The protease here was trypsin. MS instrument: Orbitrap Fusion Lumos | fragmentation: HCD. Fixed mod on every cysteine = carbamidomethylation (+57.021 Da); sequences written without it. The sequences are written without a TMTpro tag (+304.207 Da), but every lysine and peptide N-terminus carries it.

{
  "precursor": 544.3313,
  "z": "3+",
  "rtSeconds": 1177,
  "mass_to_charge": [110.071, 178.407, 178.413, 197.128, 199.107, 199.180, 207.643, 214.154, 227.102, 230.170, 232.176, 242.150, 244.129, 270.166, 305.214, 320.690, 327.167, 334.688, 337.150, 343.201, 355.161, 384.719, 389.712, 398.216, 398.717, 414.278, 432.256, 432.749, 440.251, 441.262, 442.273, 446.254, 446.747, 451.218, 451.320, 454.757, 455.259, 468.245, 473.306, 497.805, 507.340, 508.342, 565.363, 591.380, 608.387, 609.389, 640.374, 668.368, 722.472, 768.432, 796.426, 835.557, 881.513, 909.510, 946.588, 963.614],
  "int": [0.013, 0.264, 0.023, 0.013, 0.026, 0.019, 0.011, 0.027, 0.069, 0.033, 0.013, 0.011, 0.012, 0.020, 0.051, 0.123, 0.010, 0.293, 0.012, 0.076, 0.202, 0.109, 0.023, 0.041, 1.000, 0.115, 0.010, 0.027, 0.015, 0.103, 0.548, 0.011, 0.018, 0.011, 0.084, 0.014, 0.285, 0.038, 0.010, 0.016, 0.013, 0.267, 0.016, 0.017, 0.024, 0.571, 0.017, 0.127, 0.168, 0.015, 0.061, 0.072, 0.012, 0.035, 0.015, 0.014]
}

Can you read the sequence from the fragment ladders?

With m/z 544.3313 and charge 3+, the precursor has a neutral mass of 1629.972 Da.

y series, reading in from the C-terminus, initial value water plus a proton (19.018):
y1 451.320: +432.302 = K(+304.21)
y2 508.342: +57.022 = G
y3 609.389: +101.047 = T
y4 722.472: +113.083 = L/I
y5 835.557: +113.085 = L/I
y6 963.614: +128.057 = Q
End of the y ladder to MH+: 667.37 = a gap that this step does not resolve

b-ion series, N-terminus onward, starting at 1.007 (a proton):
b1 442.273: +441.266 = H with the terminal +304.21
b3 668.368: +226.095 = a gap, perhaps E + P
b4 796.426: +128.058 = Q
b5 909.510: +113.084 = L/I

Putting the steps together: H(226.095 Da)QLLTGK. This is not a full sequence. L stands for leucine or isoleucine, which have the same mass.

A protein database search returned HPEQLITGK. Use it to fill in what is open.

226.095 Da is PE, whose residues add up to 226.095.
Peptide mass: 1629.970 Da (calculated).

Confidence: 99%
Matched peaks:
451.32: y(1)
508.34: y(2)
609.39: y(3)
722.47: y(4)
835.56: y(5)
963.61: y(6)
442.27: b(1)
270.17: b(2)++
668.37: b(3)
334.69: b(3)++
796.43: b(4)
398.72: b(4)++
909.51: b(5)
455.26: b(5)++
591.38: y(3)-H2O
946.59: y(6)-NH3
473.31: y(6)-H2O++
389.71: b(4)-H2O++
446.25: b(5)-H2O++
446.75: b(5)-NH3++
414.28: a(1)
640.37: a(3)
768.43: a(4)
881.51: a(5)
199.11: internal PE-CO
214.15: internal QL-CO
227.10: internal PE
242.15: internal QL
337.15: internal PEQ-H2O
355.16: internal PEQ
468.25: internal PEQL
110.07: immonium H
305.21: tag ion